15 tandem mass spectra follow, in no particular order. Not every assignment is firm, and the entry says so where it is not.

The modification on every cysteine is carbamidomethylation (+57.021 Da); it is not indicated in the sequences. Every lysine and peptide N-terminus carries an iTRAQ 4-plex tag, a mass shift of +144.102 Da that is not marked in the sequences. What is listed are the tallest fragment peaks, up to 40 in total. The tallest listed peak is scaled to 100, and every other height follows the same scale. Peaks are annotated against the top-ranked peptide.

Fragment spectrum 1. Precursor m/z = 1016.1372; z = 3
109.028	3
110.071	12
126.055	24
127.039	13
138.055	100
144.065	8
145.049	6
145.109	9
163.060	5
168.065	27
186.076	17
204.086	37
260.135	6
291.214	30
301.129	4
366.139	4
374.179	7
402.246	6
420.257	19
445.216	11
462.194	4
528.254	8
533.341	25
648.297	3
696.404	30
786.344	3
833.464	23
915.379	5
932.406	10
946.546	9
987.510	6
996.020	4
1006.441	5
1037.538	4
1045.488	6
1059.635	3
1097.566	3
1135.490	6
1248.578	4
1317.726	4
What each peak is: 291.214 y1+ +K; 420.257 y2+ +E; 533.341 y3+ +L; 696.404 y4+ +Y; 833.464 y5+ +H; 946.546 y6+ +L; 1059.635 y7+ +I; 1317.726 y9+ +EE; 260.135 b1+ +D; 374.179 b2+ +N; 445.216 b3+ +A; 932.406 b7+; 1045.488 b8+ +I; 402.246 y2-H2O+; 528.254 b4-H2O+; 786.344 b6-NH3+; 915.379 b7-NH3+; 138.055 HexNAc fragment oxonium; 144.065 HexNAc fragment oxonium; 168.065 HexNAc-2H2O oxonium; 186.076 HexNAc-H2O oxonium; 204.086 HexNAc oxonium; 366.139 HexHexNAc oxonium; 996.020 Y0++; 1097.566 Y1++; 301.129 int. HY; 110.071 imm(H); 145.109 cleaved tag
Top candidate: DN[Glycan:HexNAc2Hex4]ATQEEILHYLEK with an M+1 precursor
Assignment confidence: probable, 90%
Mods: an N-glycan of composition HexNAc2Hex4 on N2
Organism: Mus musculus
Order not fixed by the main ion series: T4-Q5

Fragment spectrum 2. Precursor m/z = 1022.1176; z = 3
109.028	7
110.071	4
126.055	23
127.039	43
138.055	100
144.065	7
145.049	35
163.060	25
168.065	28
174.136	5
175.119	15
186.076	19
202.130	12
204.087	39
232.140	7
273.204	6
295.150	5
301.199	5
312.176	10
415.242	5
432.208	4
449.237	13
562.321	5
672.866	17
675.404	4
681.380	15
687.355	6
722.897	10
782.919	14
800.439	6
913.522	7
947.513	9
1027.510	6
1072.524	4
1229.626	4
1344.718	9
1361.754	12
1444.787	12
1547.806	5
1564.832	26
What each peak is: 175.119 y1+ +R; 312.176 y2+ +H; 449.237 y3+ +H; 562.321 y4+ +L; 675.404 y5+ +L; 947.513 y8+ +GSQ; 202.130 b1+ +G; 301.199 b2+ +V; 415.242 b3+ +N; 687.355 b6+ +GSQ; 800.439 b7+ +L; 913.522 b8+ +L; 295.150 y2-NH3+; 432.208 y3-NH3+; 174.136 a1+; 273.204 a2+; 138.055 HexNAc fragment oxonium; 144.065 HexNAc fragment oxonium; 168.065 HexNAc-2H2O oxonium; 186.076 HexNAc-H2O oxonium; 204.087 HexNAc oxonium; 681.380 Y0++; 782.919 Y1++; 1361.754 Y0+; 1564.832 Y1+; 110.071 imm(H)
Top candidate: GVN[Glycan:HexNAc2Hex8]GSQLLHHR
Assignment confidence: probable, 90%
Mods: an N-glycan of composition HexNAc2Hex8 on N3
Precursor error: +1.7 ppm
Organism: Mus musculus
Order not fixed by the main ion series: G4-Q6

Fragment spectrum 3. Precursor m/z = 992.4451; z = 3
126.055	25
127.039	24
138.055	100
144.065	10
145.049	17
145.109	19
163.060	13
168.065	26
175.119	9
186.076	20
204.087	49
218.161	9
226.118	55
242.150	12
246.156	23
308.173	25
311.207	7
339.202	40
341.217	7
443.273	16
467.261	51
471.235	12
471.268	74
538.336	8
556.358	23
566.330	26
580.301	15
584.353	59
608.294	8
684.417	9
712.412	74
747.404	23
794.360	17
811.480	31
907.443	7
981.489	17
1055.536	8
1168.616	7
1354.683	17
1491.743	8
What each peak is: -
Top candidate: no confident match

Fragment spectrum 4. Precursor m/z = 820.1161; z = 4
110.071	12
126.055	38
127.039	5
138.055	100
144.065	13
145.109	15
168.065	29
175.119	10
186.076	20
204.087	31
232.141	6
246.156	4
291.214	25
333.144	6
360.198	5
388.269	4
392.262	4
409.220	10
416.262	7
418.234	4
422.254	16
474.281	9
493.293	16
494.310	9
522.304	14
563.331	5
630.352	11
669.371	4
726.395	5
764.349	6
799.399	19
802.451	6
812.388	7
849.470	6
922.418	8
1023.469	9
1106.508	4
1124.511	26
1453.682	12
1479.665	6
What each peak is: -
Top candidate: no peptide assigned

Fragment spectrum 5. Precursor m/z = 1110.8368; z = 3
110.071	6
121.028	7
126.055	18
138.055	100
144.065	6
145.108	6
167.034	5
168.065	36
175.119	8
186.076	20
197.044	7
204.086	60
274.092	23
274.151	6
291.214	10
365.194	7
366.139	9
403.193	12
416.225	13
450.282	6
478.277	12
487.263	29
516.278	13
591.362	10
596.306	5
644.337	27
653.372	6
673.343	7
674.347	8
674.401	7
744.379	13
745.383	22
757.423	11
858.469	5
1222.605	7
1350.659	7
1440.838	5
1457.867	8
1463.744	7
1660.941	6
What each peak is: 291.214 y1+ +K; 653.372 y4+ +NFT; 365.194 b2+ +GY; 478.277 b3+ +L; 591.362 b4+ +L; 674.401 b5-H2O+; 450.282 a3+; 138.055 HexNAc fragment oxonium; 144.065 HexNAc fragment oxonium; 168.065 HexNAc-2H2O oxonium; 186.076 HexNAc-H2O oxonium; 204.086 HexNAc oxonium; 274.092 NeuAc-H2O oxonium; 366.139 HexHexNAc oxonium; 1457.867 Y0+; 1660.941 Y1+; 145.108 cleaved tag
Top candidate: GYLLTLN[Glycan:HexNAc3Hex6NeuAc1]FTK
Assignment confidence: probable, 90%
Mods: an N-glycan of composition HexNAc3Hex6NeuAc1 on N7
Precursor error: -4.6 ppm
Organism: Mus musculus
Order not fixed by the main ion series: G1-Y2, T5-L6, N7-T9

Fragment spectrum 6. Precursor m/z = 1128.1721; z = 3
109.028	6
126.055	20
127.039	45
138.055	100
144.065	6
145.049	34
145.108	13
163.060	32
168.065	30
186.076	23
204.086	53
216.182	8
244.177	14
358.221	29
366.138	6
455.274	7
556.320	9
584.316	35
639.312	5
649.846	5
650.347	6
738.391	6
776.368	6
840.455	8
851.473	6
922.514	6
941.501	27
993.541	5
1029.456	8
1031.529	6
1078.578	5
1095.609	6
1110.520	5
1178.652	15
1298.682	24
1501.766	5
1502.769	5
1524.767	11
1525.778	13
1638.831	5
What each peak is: -
Top candidate: unassigned

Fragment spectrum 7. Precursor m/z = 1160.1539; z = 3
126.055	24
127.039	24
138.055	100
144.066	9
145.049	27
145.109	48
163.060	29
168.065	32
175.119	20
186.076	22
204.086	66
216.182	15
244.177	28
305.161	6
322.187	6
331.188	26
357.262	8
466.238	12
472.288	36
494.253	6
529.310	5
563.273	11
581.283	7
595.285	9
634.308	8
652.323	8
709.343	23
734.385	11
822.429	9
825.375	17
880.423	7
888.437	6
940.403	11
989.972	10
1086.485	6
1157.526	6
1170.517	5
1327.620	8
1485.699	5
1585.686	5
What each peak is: 175.119 y1+ +R; 322.187 y2+ +F; 331.188 b1+ +W; 494.253 b2+ +Y; 581.283 b3+ +S; 652.323 b4+ +A; 709.343 b5+ +G; 822.429 b6+ +L; 305.161 y2-NH3+; 563.273 b3-H2O+; 634.308 b4-H2O+; 138.055 HexNAc fragment oxonium; 144.066 HexNAc fragment oxonium; 168.065 HexNAc-2H2O oxonium; 186.076 HexNAc-H2O oxonium; 204.086 HexNAc oxonium; 888.437 Y0++; 989.972 Y1++; 145.109 cleaved tag
Top candidate: WYSAGLASN[Glycan:HexNAc2Hex8]SSWFR
Assignment confidence: probable, 90%
Mods: an N-glycan of composition HexNAc2Hex8 on N9
Precursor error: +1.0 ppm
Organism: Mus musculus
Order not fixed by the main ion series: A7-W12

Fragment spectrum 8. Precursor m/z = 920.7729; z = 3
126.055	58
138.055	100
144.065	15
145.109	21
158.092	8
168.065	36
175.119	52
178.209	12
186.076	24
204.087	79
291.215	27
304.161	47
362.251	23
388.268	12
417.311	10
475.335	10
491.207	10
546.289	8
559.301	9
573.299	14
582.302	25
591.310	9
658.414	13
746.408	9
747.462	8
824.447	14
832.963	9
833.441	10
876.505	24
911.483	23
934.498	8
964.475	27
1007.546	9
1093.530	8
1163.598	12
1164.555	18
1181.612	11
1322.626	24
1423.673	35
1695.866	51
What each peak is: 291.215 y1+ +K; 362.251 y2+ +A; 475.335 y3+ +I; 559.301 b3+ +VWE; 138.055 HexNAc fragment oxonium; 144.065 HexNAc fragment oxonium; 168.065 HexNAc-2H2O oxonium; 186.076 HexNAc-H2O oxonium; 204.087 HexNAc oxonium; 832.963 Y0++; 934.498 Y1++; 145.109 cleaved tag
Top candidate: VWEN[Glycan:HexNAc3Hex3]SSETLIAK
Assignment confidence: probable, 90%
Mods: an N-glycan of composition HexNAc3Hex3 on N4
Precursor error: -0.8 ppm
Organism: Mus musculus
Order not fixed by the main ion series: V1-E3, N4-L9

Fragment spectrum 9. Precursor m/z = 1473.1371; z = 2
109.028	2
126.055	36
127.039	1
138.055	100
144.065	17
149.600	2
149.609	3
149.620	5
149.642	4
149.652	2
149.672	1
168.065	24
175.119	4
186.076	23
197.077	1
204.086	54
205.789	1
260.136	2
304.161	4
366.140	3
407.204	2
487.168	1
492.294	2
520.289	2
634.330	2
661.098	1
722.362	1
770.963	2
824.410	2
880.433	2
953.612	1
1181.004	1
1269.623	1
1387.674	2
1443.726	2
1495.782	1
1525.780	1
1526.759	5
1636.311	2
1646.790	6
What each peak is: 175.119 y1+ +R; 304.161 y2+ +E; 260.136 b1+ +D; 407.204 b2+ +F; 520.289 b3+ +L; 634.330 b4+ +N; 880.433 b6-H2O+; 492.294 a3+; 138.055 HexNAc fragment oxonium; 144.065 HexNAc fragment oxonium; 168.065 HexNAc-2H2O oxonium; 186.076 HexNAc-H2O oxonium; 204.086 HexNAc oxonium; 366.140 HexHexNAc oxonium; 722.362 Y0++; 1443.726 Y0+; 1646.790 Y1+
Top candidate: DFLN[Glycan:HexNAc5Hex3]YTLEER
Assignment confidence: probable, 90%
Mods: an N-glycan of composition HexNAc5Hex3 on N4
Precursor error: -4.1 ppm
Organism: Mus musculus
Order not fixed by the main ion series: Y5-E8

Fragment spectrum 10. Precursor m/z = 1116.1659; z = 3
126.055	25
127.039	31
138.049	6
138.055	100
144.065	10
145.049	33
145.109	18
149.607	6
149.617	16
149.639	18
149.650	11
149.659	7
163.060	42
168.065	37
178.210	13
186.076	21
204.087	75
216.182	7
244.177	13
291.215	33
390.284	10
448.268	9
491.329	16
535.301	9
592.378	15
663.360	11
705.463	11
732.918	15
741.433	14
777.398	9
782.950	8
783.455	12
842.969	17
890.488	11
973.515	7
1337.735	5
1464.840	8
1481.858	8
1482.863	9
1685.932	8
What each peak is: 291.215 y1+ +K; 390.284 y2+ +V; 491.329 y3+ +T; 592.378 y4+ +T; 705.463 y5+ +L; 244.177 b1+ +V; 448.268 b3+ +FG; 535.301 b4+ +S; 663.360 b5+ +Q; 777.398 b6+ +N; 890.488 b7+ +L; 973.515 b8-H2O+; 216.182 a1+; 138.055 HexNAc fragment oxonium; 144.065 HexNAc fragment oxonium; 168.065 HexNAc-2H2O oxonium; 186.076 HexNAc-H2O oxonium; 204.087 HexNAc oxonium; 741.433 Y0++; 842.969 Y1++; 1481.858 Y0+; 145.109 cleaved tag; 1482.863 Y0+ iso1
Top candidate: VFGSQN[Glycan:HexNAc2Hex9]LTTVK
Assignment confidence: probable, 90%
Mods: an N-glycan of composition HexNAc2Hex9 on N6
Precursor error: -2.3 ppm
Organism: Mus musculus
Order not fixed by the main ion series: F2-G3

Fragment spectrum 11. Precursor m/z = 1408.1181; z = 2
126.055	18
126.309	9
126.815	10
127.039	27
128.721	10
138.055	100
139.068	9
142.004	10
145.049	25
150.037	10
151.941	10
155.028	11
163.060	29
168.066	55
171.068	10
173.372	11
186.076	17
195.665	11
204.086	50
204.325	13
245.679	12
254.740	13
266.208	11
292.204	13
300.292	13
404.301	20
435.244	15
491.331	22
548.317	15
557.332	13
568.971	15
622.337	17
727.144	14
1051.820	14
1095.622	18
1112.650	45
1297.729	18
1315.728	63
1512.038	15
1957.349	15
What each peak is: 404.301 y2+ +LK; 491.331 y3+ +S; 622.337 b4+; 138.055 HexNAc fragment oxonium; 168.066 HexNAc-2H2O oxonium; 186.076 HexNAc-H2O oxonium; 204.086 HexNAc oxonium; 1112.650 Y0+; 1315.728 Y1+
Top candidate: YSN[Glycan:HexNAc2Hex8]LSLK
Assignment confidence: probable, 90%
Mods: an N-glycan of composition HexNAc2Hex8 on N3
Precursor error: -2.8 ppm
Organism: Mus musculus
Order not fixed by the main ion series: Y1-L4, L6-K7

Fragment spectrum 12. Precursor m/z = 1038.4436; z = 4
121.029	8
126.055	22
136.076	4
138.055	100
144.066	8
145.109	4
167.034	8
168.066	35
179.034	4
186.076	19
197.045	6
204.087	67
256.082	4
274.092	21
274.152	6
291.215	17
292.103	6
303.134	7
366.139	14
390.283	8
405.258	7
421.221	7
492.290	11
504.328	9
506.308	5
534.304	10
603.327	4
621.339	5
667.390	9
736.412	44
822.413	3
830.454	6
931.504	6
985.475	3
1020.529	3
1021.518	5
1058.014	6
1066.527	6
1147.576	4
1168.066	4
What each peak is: 291.215 y1+ +K; 390.283 y2+ +V; 504.328 y3+ +N; 667.390 y4+ +Y; 830.454 y5+ +Y; 931.504 y6+ +T; 1147.576 y8+ +SE; 274.152 b1+ +E; 421.221 b2+ +F; 534.304 b3+ +L; 621.339 b4+ +S; 822.413 b6+ +SN; 985.475 b7+ +Y; 603.327 b4-H2O+; 506.308 a3+; 138.055 HexNAc fragment oxonium; 144.066 HexNAc fragment oxonium; 168.066 HexNAc-2H2O oxonium; 186.076 HexNAc-H2O oxonium; 204.087 HexNAc oxonium; 274.092 NeuAc-H2O oxonium; 292.103 NeuAc oxonium; 366.139 HexHexNAc oxonium; 1066.527 Y0++; 1168.066 Y1++; 136.076 imm(Y); 145.109 cleaved tag
Top candidate: EFLSSNYSETYYNVK plus an N-glycan near 2019 Da; its composition is open
Assignment confidence: probable, 90%

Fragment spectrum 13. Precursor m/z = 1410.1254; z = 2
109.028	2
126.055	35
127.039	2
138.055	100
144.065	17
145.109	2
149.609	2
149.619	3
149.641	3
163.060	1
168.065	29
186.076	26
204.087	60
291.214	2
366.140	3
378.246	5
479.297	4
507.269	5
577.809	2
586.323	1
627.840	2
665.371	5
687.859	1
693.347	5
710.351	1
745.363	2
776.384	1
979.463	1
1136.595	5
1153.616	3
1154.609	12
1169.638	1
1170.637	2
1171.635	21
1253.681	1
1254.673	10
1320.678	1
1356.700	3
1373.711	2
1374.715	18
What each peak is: 291.214 y1+ +K; 378.246 y2+ +S; 479.297 y3+ +T; 665.371 y4+ +W; 507.269 b3+ +TFN; 693.347 b4+ +W; 776.384 b5-H2O+; 138.055 HexNAc fragment oxonium; 144.065 HexNAc fragment oxonium; 168.065 HexNAc-2H2O oxonium; 186.076 HexNAc-H2O oxonium; 204.087 HexNAc oxonium; 366.140 HexHexNAc oxonium; 586.323 Y0++; 687.859 Y1++; 1171.635 Y0+; 1374.715 Y1+; 145.109 cleaved tag
Top candidate: TFNWTSK carrying about 1648 Da of N-glycan of unsettled composition
Assignment confidence: probable, 90%

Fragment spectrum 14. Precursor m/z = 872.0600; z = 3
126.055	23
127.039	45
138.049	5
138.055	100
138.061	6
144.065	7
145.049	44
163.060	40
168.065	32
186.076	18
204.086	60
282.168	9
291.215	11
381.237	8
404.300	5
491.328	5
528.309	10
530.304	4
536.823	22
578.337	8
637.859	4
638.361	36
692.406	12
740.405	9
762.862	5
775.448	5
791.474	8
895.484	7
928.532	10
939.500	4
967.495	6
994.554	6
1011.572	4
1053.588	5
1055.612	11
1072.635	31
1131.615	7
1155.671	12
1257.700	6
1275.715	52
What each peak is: 291.215 y1+ +K; 404.300 y2+ +L; 491.328 y3+ +S; 692.406 y5+ +NS; 791.474 y6+ +V; 282.168 b1+ +H; 381.237 b2+ +V; 138.055 HexNAc fragment oxonium; 144.065 HexNAc fragment oxonium; 168.065 HexNAc-2H2O oxonium; 186.076 HexNAc-H2O oxonium; 204.086 HexNAc oxonium; 536.823 Y0++; 638.361 Y1++; 1072.635 Y0+; 1275.715 Y1+
Top candidate: HVN[Glycan:HexNAc2Hex7]SSLK with an M+1 precursor
Assignment confidence: probable, 90%
Mods: an N-glycan of composition HexNAc2Hex7 on N3
Organism: Mus musculus
Order not fixed by the main ion series: N3-S4

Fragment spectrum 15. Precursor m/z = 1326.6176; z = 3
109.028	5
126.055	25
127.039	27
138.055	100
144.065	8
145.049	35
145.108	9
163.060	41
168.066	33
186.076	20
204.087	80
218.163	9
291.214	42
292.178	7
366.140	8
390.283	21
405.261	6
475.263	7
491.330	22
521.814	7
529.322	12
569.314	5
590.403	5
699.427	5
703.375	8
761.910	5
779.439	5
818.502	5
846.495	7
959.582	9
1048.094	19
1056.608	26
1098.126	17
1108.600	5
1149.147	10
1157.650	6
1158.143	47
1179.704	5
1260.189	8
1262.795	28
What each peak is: 291.214 y1+ +K; 390.283 y2+ +V; 491.330 y3+ +T; 590.403 y4+ +V; 529.322 b3+ +RVE; 699.427 b5+ +GL; 846.495 b6+ +F; 959.582 b7+ +L; 761.910 b13++; 569.314 b4-NH3+; 521.814 b8-H2O++; 818.502 a6+; 138.055 HexNAc fragment oxonium; 144.065 HexNAc fragment oxonium; 168.066 HexNAc-2H2O oxonium; 186.076 HexNAc-H2O oxonium; 204.087 HexNAc oxonium; 366.140 HexHexNAc oxonium; 1056.608 Y0++; 1158.143 Y1++; 145.108 cleaved tag
Top candidate: RVEGLFLTFSGGN[Glycan:HexNAc2Hex9]VTVK with an M+1 precursor
Assignment confidence: probable, 90%
Mods: an N-glycan of composition HexNAc2Hex9 on N13
Organism: Mus musculus
Order not fixed by the main ion series: R1-E3, G4-L5, T8-N13

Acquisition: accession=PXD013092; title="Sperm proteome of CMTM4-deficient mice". The sample is from Mus musculus. Sample details: material: sperm; itraq mix: Cmtm4 knockout and wild type. Digested with trypsin. MS/MS acquired on Q Exactive.